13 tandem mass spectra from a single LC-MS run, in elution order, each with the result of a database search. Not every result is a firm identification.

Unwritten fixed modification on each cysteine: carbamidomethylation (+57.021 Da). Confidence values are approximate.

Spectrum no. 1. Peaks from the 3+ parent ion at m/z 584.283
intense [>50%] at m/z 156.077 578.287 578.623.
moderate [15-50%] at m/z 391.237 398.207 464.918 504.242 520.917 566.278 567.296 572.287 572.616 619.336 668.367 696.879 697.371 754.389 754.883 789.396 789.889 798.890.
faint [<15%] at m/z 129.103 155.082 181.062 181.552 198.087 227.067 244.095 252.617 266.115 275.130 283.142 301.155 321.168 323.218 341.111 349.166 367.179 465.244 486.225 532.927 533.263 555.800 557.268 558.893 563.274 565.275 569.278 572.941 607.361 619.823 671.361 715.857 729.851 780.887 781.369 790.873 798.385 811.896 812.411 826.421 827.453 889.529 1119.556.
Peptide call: QDDGPQQRPPKPGGHH (0.99)
Matched intensity: 44%
Protein's organism: Homo sapiens
Explained peaks:
mz,ion
156.077,y1
227.067,b2-NH3
244.095,b2
252.617,y5^2
283.142,internal GPQ
341.111,b3-H2O
555.800,y10^2
578.287,prec-H2O^3
578.623,prec-H2O^3 13C
619.823,y11^2
668.367,y12^2
696.879,y13^2
729.851,b14^2
754.389,y14^2
789.396,b15-H2O^2
789.889,b15-NH3^2
798.385,b15^2
798.890,b15^2 13C
811.896,y15^2
826.421,y8

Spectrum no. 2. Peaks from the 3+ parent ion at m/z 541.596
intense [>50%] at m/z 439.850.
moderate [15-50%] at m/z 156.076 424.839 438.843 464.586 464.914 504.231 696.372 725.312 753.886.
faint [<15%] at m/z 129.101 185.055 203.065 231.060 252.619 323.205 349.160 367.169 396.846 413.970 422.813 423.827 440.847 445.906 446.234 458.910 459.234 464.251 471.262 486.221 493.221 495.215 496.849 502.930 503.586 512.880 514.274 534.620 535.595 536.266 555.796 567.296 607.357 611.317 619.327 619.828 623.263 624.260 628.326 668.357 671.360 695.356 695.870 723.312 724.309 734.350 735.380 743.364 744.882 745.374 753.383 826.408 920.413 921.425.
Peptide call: DDGPQQRPPKPGGHH (0.90)
Matched intensity: 20%
Protein's organism: Homo sapiens
Explained peaks:
mz,ion
156.076,y1
203.065,a2
231.060,b2
252.619,y5^2
445.906,y12^3
464.914,y13^3
504.231,y5
535.595,prec-H2O^3
555.796,y10^2
611.317,y11-NH3^2
619.828,y11^2
668.357,y12^2
734.350,b14^2
745.374,y14-H2O^2

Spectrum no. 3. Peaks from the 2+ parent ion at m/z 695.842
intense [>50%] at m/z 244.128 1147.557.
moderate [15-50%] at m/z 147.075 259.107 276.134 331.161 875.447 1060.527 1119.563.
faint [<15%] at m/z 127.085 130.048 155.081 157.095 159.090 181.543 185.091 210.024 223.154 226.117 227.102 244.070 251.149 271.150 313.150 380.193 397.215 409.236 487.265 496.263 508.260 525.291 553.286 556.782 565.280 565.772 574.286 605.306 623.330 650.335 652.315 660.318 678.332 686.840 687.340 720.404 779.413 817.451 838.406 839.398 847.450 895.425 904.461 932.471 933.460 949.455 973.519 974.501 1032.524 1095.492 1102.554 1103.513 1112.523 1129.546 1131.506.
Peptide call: GGRPQGPPQGQSPQ (0.99)
Matched intensity: 70%
Protein's organism: Homo sapiens
Explained peaks:
mz,ion
127.085,internal GP-CO
130.048,y1-NH3
147.075,y1
155.081,internal GP
157.095,internal SP-CO
185.091,internal SP
226.117,y2-H2O
227.102,y2-NH3
244.128,y2
271.150,b3
313.150,y3-H2O
331.161,y3
380.193,internal PQGP
496.263,b5
525.291,a6
553.286,b6
565.280,b12-H2O^2
565.772,b12-NH3^2
574.286,b12^2
605.306,internal PQGPPQ
650.335,b7
686.840,prec-H2O^2
687.340,prec-NH3^2
838.406,y8
847.450,a9
875.447,b9
895.425,y9
932.471,b10
1060.527,b11
1103.513,y11-NH3
1119.563,a12
1129.546,b12-H2O
1147.557,b12

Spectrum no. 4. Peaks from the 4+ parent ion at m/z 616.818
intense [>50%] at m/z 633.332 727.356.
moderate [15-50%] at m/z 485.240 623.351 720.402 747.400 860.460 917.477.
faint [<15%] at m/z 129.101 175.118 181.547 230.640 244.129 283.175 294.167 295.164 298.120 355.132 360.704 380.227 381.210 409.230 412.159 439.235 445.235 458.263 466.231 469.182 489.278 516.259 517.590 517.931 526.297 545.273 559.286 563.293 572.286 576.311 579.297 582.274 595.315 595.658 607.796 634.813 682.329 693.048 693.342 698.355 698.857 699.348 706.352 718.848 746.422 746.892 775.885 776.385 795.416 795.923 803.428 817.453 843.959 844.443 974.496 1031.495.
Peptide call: RPQGPPQQGGHQQGPPPPPPGKPQ (0.99)
Matched intensity: 46%
Protein's organism: Homo sapiens
Explained peaks:
mz,ion
244.129,y2
283.175,internal PGK
360.704,y7^2
380.227,internal PPGK
381.210,b7^2
409.230,y8^2
439.235,b4
445.235,b8^2
466.231,b13^3
485.240,b14^3
517.590,b15^3
526.297,y5
623.351,y6
634.813,b12^2
698.355,b21^3
698.857,b13^2
718.848,b14-NH3^2
720.402,y7
727.356,b14^2
775.885,b15^2
776.385,b15^2 13C
817.453,y8

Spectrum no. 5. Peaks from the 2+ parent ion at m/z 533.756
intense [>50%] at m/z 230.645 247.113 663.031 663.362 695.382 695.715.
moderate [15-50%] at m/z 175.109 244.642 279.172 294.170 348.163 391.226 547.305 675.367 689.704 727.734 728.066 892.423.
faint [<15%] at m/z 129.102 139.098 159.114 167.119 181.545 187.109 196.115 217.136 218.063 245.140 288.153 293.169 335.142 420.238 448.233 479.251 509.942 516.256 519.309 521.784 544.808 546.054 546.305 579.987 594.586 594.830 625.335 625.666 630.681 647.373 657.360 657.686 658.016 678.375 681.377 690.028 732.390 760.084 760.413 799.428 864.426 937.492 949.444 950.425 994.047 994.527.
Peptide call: RQYVQGCGV (0.90)
Matched intensity: 14%
Protein's organism: Homo sapiens
Explained peaks:
mz,ion
175.109,y2
335.142,y3
420.238,a3
448.233,b3
519.309,a4
547.305,b4
647.373,a5
657.360,b5-H2O
675.367,b5
732.390,b6
864.426,a7
892.423,b7
949.444,b8

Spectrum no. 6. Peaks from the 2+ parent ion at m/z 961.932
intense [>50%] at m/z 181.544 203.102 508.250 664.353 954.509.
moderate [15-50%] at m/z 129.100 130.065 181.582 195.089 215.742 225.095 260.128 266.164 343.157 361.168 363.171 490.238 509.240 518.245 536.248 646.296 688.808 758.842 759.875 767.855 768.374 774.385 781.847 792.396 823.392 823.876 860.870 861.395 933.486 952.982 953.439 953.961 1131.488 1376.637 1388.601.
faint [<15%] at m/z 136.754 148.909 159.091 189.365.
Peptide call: (pyro)-QVSTHKQSESSHGWTGPS (0.90)
Matched intensity: 45%
Protein's organism: Homo sapiens
Explained peaks:
mz,ion
159.091,Imm-W
203.102,y2
260.128,y3
343.157,y4-H2O
361.168,y4
508.250,a5
518.245,b5-H2O
536.248,b5
664.353,b6
688.808,b13^2
774.385,b7-H2O
781.847,b14^2
792.396,b7
823.876,b15-NH3^2
953.439,prec-NH3^2
1131.488,y11
1376.637,b13

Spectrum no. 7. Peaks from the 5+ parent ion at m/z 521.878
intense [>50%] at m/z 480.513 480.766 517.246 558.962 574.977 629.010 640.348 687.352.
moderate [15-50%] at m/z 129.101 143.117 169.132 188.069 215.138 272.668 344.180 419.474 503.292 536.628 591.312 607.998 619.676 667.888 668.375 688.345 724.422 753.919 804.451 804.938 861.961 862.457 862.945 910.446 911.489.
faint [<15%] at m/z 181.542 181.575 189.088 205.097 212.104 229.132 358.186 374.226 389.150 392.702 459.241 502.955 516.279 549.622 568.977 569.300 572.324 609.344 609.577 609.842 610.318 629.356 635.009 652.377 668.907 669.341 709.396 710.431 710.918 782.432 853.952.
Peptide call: GIKCLDPVDTPNPTRRKPGKCPV (0.90)
Matched intensity: 43%
Protein's organism: Homo sapiens
Explained peaks:
mz,ion
143.117,a2
215.138,y2
344.180,b6^2
389.150,internal CLD
392.702,b7^2
459.241,b4
502.955,y13^3
503.292,y13^3 13C
517.246,internal KCLD
536.628,y14^3
572.324,b5
574.977,y15^3
607.998,y16^3
640.348,y17^3
669.341,b6-H2O
687.352,b6
753.919,y13^2
804.451,y14^2
861.961,y15^2
862.457,y15^2 13C
911.489,y16^2

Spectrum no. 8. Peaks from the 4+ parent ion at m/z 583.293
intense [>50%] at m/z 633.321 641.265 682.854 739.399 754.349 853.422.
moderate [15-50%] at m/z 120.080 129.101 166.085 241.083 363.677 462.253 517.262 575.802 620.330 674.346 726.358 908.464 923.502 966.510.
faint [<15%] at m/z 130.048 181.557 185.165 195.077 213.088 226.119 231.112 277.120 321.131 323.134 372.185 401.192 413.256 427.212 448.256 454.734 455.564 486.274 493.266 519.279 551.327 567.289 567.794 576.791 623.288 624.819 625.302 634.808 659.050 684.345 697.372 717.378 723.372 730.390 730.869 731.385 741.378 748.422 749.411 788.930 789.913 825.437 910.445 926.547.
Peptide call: (pyro)-QEDERIVLVDNKCKCARIT (0.99)
Matched intensity: 62%
Protein's organism: Homo sapiens
Explained peaks:
mz,ion
213.088,a2
241.083,b2
321.131,b5^2
427.212,b7^2
454.734,y7^2
455.564,y11^3
493.266,y12^3
567.289,y9-NH3^2
567.794,y9-NH3^2 13C
575.802,y9^2
620.330,y5
633.321,y10^2
641.265,b5
674.346,y11-NH3^2
682.854,y11^2
697.372,y17^3
730.390,y12-H2O^2
730.869,y12-NH3^2
731.385,y6-NH3
739.399,y12^2
748.422,y6
754.349,b6
788.930,y13^2
853.422,b7
908.464,y7
923.502,y15^2
966.510,b8

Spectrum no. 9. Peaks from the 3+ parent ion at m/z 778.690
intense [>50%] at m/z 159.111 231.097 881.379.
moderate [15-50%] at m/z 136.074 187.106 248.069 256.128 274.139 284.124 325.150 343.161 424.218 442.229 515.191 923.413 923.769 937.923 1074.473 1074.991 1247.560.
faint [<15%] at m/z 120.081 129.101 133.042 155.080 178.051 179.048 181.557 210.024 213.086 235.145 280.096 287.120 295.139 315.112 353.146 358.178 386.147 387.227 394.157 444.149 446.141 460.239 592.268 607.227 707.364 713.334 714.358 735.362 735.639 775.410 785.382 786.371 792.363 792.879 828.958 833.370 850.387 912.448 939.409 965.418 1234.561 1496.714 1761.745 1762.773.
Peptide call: SVSSVLPGCAEPWNHGKTFTC (0.90)
Matched intensity: 51%
Protein's organism: Homo sapiens
Explained peaks:
mz,ion
120.081,Imm-F
133.042,Imm-C(cam)
155.080,internal PG
159.111,a2
179.048,y1
187.106,b2
256.128,b3-H2O
274.139,b3
280.096,y2
315.112,internal PGC
343.161,b4-H2O
386.147,internal PGCA
442.229,b5-H2O
460.239,b5
515.191,internal PGCAE
713.334,y6
833.370,y7-NH3
850.387,y7
881.379,y15^2
937.923,y16^2
1074.473,y19^2
1247.560,y10
1761.745,y15

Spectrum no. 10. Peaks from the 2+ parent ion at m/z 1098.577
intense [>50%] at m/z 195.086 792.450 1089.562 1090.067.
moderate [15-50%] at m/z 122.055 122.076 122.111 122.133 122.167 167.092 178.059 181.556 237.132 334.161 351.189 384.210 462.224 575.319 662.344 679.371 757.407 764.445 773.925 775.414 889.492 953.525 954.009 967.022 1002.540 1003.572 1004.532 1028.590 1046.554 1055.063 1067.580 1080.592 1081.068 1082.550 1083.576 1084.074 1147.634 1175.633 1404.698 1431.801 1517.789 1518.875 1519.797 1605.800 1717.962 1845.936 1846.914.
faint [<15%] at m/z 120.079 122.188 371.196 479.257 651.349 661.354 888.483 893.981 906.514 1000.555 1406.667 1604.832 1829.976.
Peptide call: GHRQLSLPRFPSVSLQEASS (0.90)
Matched intensity: 47%
Protein's organism: Homo sapiens
Explained peaks:
mz,ion
120.079,Imm-F
167.092,a2
195.086,b2
334.161,b3-NH3
351.189,b3
462.224,b4-NH3
661.354,b6-H2O
662.344,b6-NH3
679.371,b6
764.445,a7
775.414,b7-NH3
792.450,b7
889.492,b8
893.981,b16-NH3^2
967.022,b17^2
1002.540,b18^2
1028.590,b9-NH3
1089.562,prec-H2O^2
1090.067,prec-NH3^2
1175.633,b10-NH3
1404.698,y13
1517.789,y14
1604.832,y15
1845.936,y17

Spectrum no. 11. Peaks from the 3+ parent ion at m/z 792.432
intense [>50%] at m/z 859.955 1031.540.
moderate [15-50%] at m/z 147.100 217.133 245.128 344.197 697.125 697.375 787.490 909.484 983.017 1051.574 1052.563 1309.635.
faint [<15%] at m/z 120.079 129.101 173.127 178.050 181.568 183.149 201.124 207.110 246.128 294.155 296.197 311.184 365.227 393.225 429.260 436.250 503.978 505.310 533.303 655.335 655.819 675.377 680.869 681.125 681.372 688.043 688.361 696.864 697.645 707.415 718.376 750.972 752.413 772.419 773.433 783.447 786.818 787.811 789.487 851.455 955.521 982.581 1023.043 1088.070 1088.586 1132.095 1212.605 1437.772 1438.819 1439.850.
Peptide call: LSLPFVPGRVPPSSFSRFSQAV (0.90)
Matched intensity: 41%
Protein's organism: Homo sapiens
Explained peaks:
mz,ion
120.079,Imm-F
173.127,a2
201.124,b2
296.197,b3-H2O
311.184,internal PGR
344.197,internal PFV
655.335,y12^2
851.455,y16-NH3^2
859.955,y16^2
909.484,y17^2
983.017,y18^2
1023.043,y19-NH3^2
1031.540,y19^2
1088.070,y20^2
1212.605,y11
1309.635,y12

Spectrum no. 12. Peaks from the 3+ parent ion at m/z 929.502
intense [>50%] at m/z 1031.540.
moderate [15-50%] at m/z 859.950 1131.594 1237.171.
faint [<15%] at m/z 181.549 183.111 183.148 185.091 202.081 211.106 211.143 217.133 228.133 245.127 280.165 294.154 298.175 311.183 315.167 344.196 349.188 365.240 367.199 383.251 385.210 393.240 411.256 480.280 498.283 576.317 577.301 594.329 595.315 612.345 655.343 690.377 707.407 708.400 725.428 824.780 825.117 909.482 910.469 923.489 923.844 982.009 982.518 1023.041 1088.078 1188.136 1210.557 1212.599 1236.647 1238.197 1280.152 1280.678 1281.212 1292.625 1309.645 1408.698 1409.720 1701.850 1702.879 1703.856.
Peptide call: SLPKVSYVKAIDIWMAVCLLFVFS (0.60); another sequence or form (0.40)
Explained peaks:
mz,ion
183.111,b2-H2O
183.148,internal LP-CO
211.143,internal LP
280.165,b3-H2O
298.175,b3
594.329,y5-H2O
612.345,y5
707.407,y6-H2O
725.428,y6
923.489,prec-H2O^3
923.844,prec-NH3^3
1023.041,b18-NH3^2
1031.540,b18^2
1088.078,b19^2
1131.594,y19^2
1236.647,y21-NH3^2

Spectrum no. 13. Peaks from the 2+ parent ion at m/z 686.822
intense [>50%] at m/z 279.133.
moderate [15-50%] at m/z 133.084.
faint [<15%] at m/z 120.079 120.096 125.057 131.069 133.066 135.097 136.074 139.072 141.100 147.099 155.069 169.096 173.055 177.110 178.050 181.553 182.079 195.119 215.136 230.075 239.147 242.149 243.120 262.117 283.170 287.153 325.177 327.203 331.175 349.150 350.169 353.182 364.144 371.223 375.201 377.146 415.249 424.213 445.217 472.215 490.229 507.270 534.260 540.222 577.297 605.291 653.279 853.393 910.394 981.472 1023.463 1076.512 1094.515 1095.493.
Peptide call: DGGFIYEAGLAPY (0.99)
Matched intensity: 64%
Protein's organism: Homo sapiens
Explained peaks:
mz,ion
120.079,Imm-F
136.074,Imm-Y
141.100,internal AP-CO
169.096,internal AP
173.055,b2
182.079,y1
230.075,b3
242.149,internal AGL
262.117,internal GGF
279.133,y2
349.150,a4
350.169,y3
375.201,internal GGFI
377.146,b4
472.215,b5-H2O
490.229,b5
653.279,b6
910.394,b9
1023.463,b10
1076.512,b11-H2O
1094.515,b11

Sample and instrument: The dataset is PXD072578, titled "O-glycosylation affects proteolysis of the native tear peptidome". Species sampled: Homo sapiens. Recorded for this sample: material: tear fluid; extract: endogenous peptides (10 kDa filtrate). Protease: none. Instrument: Orbitrap Eclipse (fragmentation by HCD).